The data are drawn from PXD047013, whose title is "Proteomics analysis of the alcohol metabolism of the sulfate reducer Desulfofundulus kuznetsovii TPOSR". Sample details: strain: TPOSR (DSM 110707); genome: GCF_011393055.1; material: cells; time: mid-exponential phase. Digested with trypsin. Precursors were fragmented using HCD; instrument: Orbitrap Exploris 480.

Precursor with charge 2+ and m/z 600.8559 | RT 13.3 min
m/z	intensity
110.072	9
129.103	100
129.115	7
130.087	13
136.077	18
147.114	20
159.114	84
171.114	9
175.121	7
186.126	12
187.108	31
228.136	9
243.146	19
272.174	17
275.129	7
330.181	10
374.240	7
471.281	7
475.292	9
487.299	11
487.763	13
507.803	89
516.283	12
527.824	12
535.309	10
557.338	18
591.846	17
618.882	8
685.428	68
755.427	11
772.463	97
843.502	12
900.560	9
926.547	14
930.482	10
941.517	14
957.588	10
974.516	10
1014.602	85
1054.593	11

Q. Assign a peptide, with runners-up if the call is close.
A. {"SVGGKSPLTGGIK": "99%"}

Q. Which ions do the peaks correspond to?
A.
129.103	y1-H2O
130.087	y1-NH3
147.114	y1
159.114	a2
171.114	int GI
186.126	int GK
187.108	b2
228.136	int GGI
243.146	int GGK
330.181	int GGKS
374.240	y4
475.292	y5
507.803	y11(2+)
516.283	b6
557.338	y12(2+)
591.846	precursor-H2O(2+)
685.428	y7
755.427	y8-NH3
772.463	y8
900.560	y9
941.517	b11
957.588	y10
1014.602	y11
1054.593	b12

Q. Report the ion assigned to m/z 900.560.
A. It is y9 at m/z 900.560: the last 9 residues (KSPLTGGIK), charge 1+.

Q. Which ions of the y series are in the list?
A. y1, y4, y5, y7, y8, y9, y10, y11 and y12.

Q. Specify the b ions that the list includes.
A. b2, b6, b11 and b12.

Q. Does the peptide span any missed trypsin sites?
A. 1 missed, following K5.